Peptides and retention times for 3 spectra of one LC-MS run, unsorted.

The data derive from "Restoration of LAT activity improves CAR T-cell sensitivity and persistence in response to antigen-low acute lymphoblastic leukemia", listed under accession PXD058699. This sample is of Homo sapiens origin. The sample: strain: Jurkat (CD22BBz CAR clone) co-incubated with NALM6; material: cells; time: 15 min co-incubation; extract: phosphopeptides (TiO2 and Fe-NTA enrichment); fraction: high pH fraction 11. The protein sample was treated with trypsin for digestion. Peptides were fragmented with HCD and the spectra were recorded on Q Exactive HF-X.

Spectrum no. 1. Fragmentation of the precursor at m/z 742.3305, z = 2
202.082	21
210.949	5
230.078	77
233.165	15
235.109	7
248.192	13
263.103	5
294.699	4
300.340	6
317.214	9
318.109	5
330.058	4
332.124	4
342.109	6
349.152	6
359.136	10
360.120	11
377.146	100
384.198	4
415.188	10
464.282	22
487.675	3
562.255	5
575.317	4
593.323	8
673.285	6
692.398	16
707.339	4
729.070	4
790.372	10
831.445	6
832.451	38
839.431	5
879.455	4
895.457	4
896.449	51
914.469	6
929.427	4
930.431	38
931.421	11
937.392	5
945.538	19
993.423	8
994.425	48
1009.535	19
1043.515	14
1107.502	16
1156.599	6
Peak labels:
248.192,y2
415.188,y3
562.255,y4
790.372,y6
937.392,y7
994.425,y8
1107.502,y9
230.078,b2
377.146,b3
317.214,y3-H3PO4
464.282,y4-H3PO4
593.323,y5-H3PO4
673.285,y5-H2O
692.398,y6-H3PO4
839.431,y7-H3PO4
896.449,y8-H3PO4
930.431,y8-CH4SO
1009.535,y9-H3PO4
1043.515,y9-CH4SO
1156.599,y10-H3PO4
359.136,b3-H2O
360.120,b3-NH3
202.082,a2
349.152,a3
235.109,internal DF-CO
263.103,internal DF
Peptide call: NDFLGM(ox)VEFS(ph)PK(+4) (near certain)
tR = 115.3 min

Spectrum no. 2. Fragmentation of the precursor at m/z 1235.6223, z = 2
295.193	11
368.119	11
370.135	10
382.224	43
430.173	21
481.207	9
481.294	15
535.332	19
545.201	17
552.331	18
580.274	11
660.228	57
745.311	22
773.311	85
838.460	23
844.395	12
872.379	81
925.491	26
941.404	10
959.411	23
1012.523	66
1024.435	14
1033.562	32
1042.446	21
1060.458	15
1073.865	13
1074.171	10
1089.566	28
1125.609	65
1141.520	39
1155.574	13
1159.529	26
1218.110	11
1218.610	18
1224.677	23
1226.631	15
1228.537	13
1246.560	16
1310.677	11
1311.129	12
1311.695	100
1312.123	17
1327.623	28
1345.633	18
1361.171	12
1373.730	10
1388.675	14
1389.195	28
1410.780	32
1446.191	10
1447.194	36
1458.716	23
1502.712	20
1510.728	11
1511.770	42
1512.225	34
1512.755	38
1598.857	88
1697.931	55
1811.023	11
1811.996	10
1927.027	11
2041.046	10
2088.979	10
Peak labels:
295.193,y3
382.224,y4
481.294,y5
552.331,y6
838.460,y9
925.491,y10
1012.523,y11
1125.609,y12
1224.677,y13
1311.695,y14
1410.780,y15
1598.857,y17
1697.931,y18
1811.023,y19
2041.046,y21
1089.566,y22²⁺
430.173,b3
545.201,b4
660.228,b5
773.311,b6
872.379,b7
959.411,b8
1060.458,b9
1159.529,b10
1246.560,b11
1345.633,b12
1458.716,b13
941.404,b8-H2O
1042.446,b9-H2O
1141.520,b10-H2O
1327.623,b12-H2O
368.119,internal HDD
481.207,internal HDDI
Peptide call: YEHDDIVSTVSVLSSGTQAVSGSK(+4) (near certain)
tR = 88.4 min

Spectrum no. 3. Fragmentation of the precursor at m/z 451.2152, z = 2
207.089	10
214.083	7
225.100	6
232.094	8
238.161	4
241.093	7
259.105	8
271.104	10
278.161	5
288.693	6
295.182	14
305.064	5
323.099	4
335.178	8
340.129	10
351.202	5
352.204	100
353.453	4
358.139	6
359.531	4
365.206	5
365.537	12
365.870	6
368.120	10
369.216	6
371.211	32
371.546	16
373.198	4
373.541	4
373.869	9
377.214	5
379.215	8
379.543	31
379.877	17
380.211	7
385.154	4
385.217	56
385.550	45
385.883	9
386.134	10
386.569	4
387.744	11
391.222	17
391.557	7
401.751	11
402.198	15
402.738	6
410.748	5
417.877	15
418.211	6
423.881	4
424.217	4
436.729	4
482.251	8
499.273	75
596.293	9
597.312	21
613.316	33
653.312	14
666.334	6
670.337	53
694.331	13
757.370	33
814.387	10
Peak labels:
238.161,y2
295.182,y3
352.204,y4
499.273,y5
613.316,y6
670.337,y7
757.370,y8
814.387,y9
232.094,b3
335.178,y4-NH3
482.251,y5-NH3
596.293,y6-NH3
653.312,y7-NH3
214.083,b3-H2O
271.104,b4-H2O
386.134,b5-NH3
241.093,internal SGN-H2O
259.105,internal SGN
Peptide call: SGSGNFGGGR(+6) (near certain)
tR = 18.3 min